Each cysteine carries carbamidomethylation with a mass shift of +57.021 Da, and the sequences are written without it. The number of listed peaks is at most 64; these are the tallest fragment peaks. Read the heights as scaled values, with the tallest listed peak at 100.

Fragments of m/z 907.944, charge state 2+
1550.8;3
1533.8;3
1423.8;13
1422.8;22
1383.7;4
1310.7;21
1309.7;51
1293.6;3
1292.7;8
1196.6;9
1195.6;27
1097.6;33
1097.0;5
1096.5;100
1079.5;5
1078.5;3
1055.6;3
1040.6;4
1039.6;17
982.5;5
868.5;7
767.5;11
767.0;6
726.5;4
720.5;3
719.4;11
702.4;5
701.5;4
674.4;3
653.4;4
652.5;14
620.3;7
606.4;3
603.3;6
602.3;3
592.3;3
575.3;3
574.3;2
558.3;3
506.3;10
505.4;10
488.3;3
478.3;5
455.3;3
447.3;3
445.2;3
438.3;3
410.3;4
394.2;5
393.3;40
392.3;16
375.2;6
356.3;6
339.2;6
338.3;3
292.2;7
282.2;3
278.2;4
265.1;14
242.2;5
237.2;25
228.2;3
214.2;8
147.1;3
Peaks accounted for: y1 = 147.1, a2 = 237.2, b2 = 265.1, y2 = 278.2, y3 = 392.3, b3 = 393.3, b3 isotope = 394.2, a4 = 478.3, y4 = 505.4, b4 = 506.3, a5 = 592.3, b5-H2O = 602.3, b5-NH3 = 603.3, b5 = 620.3, y5 = 652.5, y5 isotope = 653.4, b6-H2O = 701.5, b6-NH3 = 702.4, b6 = 719.4, b6 isotope = 720.5, y14-H2O++ = 767.0, y6 = 767.5, y7 = 868.5, y8 = 982.5, y9 = 1039.6, y9 isotope = 1040.6, y10-H2O = 1078.5, y10-NH3 = 1079.5, y10 = 1096.5, y11 = 1195.6, y11 isotope = 1196.6, y12 = 1309.7, b12 = 1310.7, y13 = 1422.8, b13 = 1423.8, y14-NH3 = 1533.8, y14 = 1550.8
Possible peptides:
1. TYQINVGGNTDFLNMK: 0.99
Theoretical neutral mass: 1813.8669 Da; Explained intensity: 78%; Species: Nitrosopumilus maritimus; Neutral mass: 1813.873 Da; Order not shown by the fragments: T1-Y2

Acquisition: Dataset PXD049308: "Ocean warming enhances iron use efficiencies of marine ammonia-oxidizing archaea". The sample is from Nitrosopumilus maritimus SCM1. The study asks how growth temperature and iron availability interact to shape iron requirements and iron use efficiency in the marine ammonia-oxidizing archaeon Nitrosopumilus maritimus SCM1. Cultures were grown at 23, 27 and 32 °C under low-iron (250 nM) and high-iron (1.25 µM) conditions, and whole-cell proteomes were compared. Sample details: strain: SCM1; material: whole cells; medium: trace metal clean medium with 1 mM ammonia. The sample was digested using trypsin. Instrument for these spectra: Orbitrap Fusion. Fragment tolerance: 0.5 m/z.